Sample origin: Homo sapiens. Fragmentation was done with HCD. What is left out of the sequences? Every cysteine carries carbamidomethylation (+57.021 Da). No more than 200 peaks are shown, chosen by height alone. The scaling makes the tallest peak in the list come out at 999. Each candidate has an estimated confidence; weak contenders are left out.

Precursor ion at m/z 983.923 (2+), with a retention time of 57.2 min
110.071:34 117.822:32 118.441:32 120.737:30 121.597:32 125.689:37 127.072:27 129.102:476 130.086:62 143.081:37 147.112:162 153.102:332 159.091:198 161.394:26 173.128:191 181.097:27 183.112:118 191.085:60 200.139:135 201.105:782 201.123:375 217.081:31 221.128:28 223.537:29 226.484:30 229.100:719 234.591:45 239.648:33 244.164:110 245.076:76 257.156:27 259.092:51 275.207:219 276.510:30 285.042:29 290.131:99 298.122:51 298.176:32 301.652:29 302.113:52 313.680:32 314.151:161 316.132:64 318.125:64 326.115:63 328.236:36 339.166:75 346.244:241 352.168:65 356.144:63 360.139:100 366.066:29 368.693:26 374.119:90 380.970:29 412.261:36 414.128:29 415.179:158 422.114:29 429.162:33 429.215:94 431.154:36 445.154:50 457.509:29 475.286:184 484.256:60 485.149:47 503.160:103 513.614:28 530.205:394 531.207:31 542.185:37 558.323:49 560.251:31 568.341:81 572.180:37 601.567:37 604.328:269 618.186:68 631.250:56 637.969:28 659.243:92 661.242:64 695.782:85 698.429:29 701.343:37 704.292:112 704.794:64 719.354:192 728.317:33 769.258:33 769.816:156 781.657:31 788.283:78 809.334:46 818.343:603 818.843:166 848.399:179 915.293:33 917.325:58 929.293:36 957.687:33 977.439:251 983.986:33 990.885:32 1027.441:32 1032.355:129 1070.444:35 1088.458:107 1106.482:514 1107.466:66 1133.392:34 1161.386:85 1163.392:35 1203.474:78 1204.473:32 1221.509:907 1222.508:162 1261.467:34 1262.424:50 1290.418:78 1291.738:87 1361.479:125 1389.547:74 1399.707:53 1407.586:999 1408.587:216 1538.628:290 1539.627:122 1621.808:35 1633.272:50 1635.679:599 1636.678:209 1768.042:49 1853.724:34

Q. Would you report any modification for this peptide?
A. The answer is no.

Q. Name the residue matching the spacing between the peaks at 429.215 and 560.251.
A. The gap equals 131.036 and corresponds to methionine (M), which has a residue mass of 131.040.

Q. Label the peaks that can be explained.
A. 147.112: y1 +K; 275.207: y2 +K; 346.244: y3 +A; 475.286: y4 +E; 604.328: y5 +E; 719.354: y6 +D; 848.399: y7 +E; 977.439: y8 +E; 1106.482: y9 +E; 1221.509: y10 +D; 1407.586: y11 +W; 704.292: y11^2+; 1538.628: y12 +M; 769.816: y12^2+; 1635.679: y13 +P; 818.343: y13^2+; 201.123: b2 +IS; 429.215: b4 +MP; 560.251: b5 +M; 129.102: y1-H2O; 130.086: y1-NH3; 328.236: y3-H2O; 701.343: y6-H2O; 695.782: y11-NH3^2+; 809.334: y13-H2O^2+; 183.112: b2-H2O; 314.151: b3-H2O; 728.317: b6-H2O; 173.128: a2; 200.139: int. AK; 201.105: int. MP-CO; 217.081: int. DE-CO; 229.100: int. MP; 245.076: int. DE; 259.092: int. EE; 290.131: int. MW-CO; 298.122: int. SMP-H2O; 302.113: int. WD; 316.132: int. SMP; 318.125: int. MW; 360.139: int. MPM; 374.119: int. DEE; 415.179: int. PMW; 431.154: int. WDE; 445.154: int. DEEA; 503.160: int. DEEE; 530.205: int. PMWD; 659.243: int. PMWDE; 159.091: Imm-W; 531.207: int. PMWD iso1; 704.794: y11^2+ iso1; 818.843: y13^2+ iso1; 1222.508: y10 iso1; 1408.587: y11 iso1; 1539.627: y12 iso1; 1636.678: y13 iso1

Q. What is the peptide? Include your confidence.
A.
  ISMPMWDEEEDEEAKK (prob. 0.99)

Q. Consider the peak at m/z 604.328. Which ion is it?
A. That peak, m/z 604.328, is y5: the last 5 residues (EEAKK), charge 1+.